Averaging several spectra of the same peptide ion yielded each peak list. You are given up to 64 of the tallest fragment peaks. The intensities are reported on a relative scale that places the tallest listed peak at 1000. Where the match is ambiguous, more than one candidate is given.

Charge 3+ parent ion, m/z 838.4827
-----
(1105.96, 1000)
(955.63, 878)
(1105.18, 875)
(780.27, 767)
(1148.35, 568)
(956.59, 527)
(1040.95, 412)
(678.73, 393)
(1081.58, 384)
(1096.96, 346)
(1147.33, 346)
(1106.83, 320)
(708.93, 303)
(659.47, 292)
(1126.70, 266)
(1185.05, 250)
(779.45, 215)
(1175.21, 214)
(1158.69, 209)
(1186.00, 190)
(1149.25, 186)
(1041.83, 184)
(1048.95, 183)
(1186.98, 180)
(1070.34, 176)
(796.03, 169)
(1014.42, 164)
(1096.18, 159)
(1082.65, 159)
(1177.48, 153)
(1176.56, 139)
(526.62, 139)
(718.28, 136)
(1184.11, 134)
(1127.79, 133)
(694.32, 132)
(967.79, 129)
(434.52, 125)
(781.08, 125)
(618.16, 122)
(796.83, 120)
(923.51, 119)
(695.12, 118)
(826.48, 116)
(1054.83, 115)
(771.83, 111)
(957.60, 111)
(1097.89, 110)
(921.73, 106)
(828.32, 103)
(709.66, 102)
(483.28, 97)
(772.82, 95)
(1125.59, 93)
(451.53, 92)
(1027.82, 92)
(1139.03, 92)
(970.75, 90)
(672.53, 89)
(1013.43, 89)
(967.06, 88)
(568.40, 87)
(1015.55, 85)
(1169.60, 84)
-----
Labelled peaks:
- y6, 672.53
- y9, 955.63
- y15^2, 967.06
- y16^2, 1040.95
- b8^2, 780.27
- b11^2, 921.73
- b14^2, 1070.34
- y10^2 or y16^3, 694.32
- b7 or b15^2, 1126.70
- y9 isotope, 956.59
Peptide matches:
1. (itraq8)-EFFNQGVK(itraq8)PGELAIISR (0.99)
Modifications: an iTRAQ 8-plex tag on the N-terminus and an iTRAQ 8-plex tag on K8; Formula: C101[13C]14H185N29[15N]2O31; Share of listed intensity explained: 24%; Protein's organism: Arabidopsis thaliana; Order not shown by the fragments: F3-K8, P9-E11, L12-I14, I15-R17

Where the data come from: Sampled organism(s): Arabidopsis thaliana. Peptide fragmentation: CID. Fragment m/z values are accurate only to about 0.5.